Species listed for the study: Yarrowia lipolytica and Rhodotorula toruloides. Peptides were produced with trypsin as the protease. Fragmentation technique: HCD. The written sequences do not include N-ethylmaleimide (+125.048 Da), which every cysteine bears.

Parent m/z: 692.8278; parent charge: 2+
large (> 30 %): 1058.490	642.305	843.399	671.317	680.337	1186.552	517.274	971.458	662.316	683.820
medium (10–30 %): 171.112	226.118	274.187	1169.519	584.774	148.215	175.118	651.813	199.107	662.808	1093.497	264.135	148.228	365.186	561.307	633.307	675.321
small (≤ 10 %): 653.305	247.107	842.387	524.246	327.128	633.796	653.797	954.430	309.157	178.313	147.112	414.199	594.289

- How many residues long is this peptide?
  Residues: 12.

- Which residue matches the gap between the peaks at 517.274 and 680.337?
  Delta = 163.063; match: tyrosine (Y) (residue mass 163.063).

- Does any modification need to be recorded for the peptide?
  No, there is none to report.

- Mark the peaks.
  a2	171.11
y1	175.12
b2	199.11
int PQ	226.12
y2	274.19
b3-H2O	309.16
b4	414.20
y5	517.27
b5-H2O	524.25
y10-H2O++	584.77
y11-NH3++	633.80
y11++	642.31
y6	680.34
p-H2O++	683.82
y7	843.40
y8-NH3	954.43
y8	971.46
y9	1058.49
y10-NH3	1169.52
y10	1186.55

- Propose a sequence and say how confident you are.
  TPQSQYYGGEVR - 99%